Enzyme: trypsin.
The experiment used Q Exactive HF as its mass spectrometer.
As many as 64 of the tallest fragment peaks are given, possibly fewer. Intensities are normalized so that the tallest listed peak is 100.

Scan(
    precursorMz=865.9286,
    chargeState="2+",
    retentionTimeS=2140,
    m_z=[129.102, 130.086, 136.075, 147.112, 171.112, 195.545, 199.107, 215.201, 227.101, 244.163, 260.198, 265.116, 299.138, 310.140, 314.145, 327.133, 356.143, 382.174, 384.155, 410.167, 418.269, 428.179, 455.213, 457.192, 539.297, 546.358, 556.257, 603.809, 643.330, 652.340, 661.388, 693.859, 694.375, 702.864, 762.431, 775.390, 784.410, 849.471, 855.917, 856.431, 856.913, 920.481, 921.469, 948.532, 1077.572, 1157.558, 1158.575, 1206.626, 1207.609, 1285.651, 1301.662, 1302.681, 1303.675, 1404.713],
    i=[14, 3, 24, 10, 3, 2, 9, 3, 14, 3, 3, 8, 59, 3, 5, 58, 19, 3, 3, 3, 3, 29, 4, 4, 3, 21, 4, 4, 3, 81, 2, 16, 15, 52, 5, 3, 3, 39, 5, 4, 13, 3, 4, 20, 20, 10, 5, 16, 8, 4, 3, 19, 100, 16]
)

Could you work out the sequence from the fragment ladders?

The precursor at m/z 865.9286, charge 2+, has a neutral mass of 1729.843 Da.

y ladder as read from the C-terminus, with water plus a proton (19.018) as the base:
y1 147.112: +128.094 = K
y2 260.198: +113.086 = L/I
y4 418.269: +158.071 = perhaps A + S, or G + T (order unknown)
y5 546.358: +128.089 = K
y6 661.388: +115.030 = D
y7 762.431: +101.043 = T
y8 849.471: +87.040 = S
y9 948.532: +99.061 = V
y10 1077.572: +129.040 = E
y11 1206.626: +129.054 = E
y12 1303.675: +97.049 = P
y13 1404.713: +101.038 = T
Last y -> MH+ (whole peptide): 326.14 = perhaps Y + Y

b ions in order from the N-terminus, measured from a proton (1.007):
b2 327.133: +326.126 = perhaps Y + Y
b3 428.179: +101.046 = T

Partial sequence: [gap 326.126]TPEEVSTDK[gap 158.071]LK. Mass does not tell L from I, so L stands for either.

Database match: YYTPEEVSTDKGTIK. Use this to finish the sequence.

326.126 = YY (calculated 326.127)
158.071 = GT (calculated 158.069)
Whole peptide: calculated 1729.841 Da, measured 1729.843.

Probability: 99%
Annotation: y1 (147.112), y2 (260.198), y4 (418.269), y5 (546.358), y6 (661.388), y7 (762.431), y8 (849.471), y9 (948.532), y10 (1077.572), y10^2+ (539.297), y11 (1206.626), y11^2+ (603.809), y12 (1303.675), y12^2+ (652.340), y13 (1404.713), y13^2+ (702.864), y14^2+ (784.410), b2 (327.133), b3 (428.179), y1-H2O (129.102), y1-NH3 (130.086), y12-H2O (1285.651), y12-H2O^2+ (643.330), y13-H2O^2+ (693.859), y14-H2O^2+ (775.390), b3-H2O (410.167), a2 (299.138), prec-H2O^2+ (856.913), int(TP-CO) (171.112), int(TP) (199.107), int(PE) (227.101), int(YT) (265.116), int(PEE) (356.143), int(PEEV) (455.213), int(TPEE) (457.192), immonium Y (136.075)